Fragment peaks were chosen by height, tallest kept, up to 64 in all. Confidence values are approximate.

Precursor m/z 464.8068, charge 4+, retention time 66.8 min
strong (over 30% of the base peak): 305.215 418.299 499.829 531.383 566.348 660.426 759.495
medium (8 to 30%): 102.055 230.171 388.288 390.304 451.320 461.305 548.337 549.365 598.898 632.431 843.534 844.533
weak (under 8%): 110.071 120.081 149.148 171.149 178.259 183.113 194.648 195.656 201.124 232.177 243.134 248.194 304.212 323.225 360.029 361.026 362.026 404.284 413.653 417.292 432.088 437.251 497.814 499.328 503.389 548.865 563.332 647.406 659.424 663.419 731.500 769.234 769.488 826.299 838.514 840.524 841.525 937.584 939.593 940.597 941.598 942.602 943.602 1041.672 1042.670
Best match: [TMTpro]-ILEVVK[TMTpro]DK[TMTpro] - 0.99
Modified residues: a TMTpro tag on the N-terminus, a TMTpro tag on K6 and a TMTpro tag on K8; Chemical formula: C67[13C]21H153N13[15N]6O22; Mass error: +0.9 ppm; Intensity explained: 71%; Bond coverage: 7 of 7; Source protein: Cytochrome c oxidase subunit 5A, mitochondrial (Cox5a, P12787); Residues: 104-111; Taxon: Mus musculus; Measured neutral mass: 1855.198 Da; Order not fixed by the main ion series: none
Annotated peaks: b3 (660.43), y3(2+) (499.83), b1 (418.30), b2 (531.38), tag ion (305.22), y2 (566.35), b4 (759.50), y4(2+) (549.37), y1 (451.32), a1 (390.30), y2-18 (548.34), Imm-E (102.06), a3 (632.43), y5(2+) (598.90), a4 (731.50), internal-VK[TMTpro]D (647.41), internal-LE (243.13), y6(2+) (663.42), a2 (503.39)

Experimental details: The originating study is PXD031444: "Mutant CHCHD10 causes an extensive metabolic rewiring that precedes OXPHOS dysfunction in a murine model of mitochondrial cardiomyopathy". Organism(s): Mus musculus. Experimental condition: material: heart. The proteins underwent trypsin digestion. Note that the data were acquired on Orbitrap Fusion Lumos with HCD fragmentation.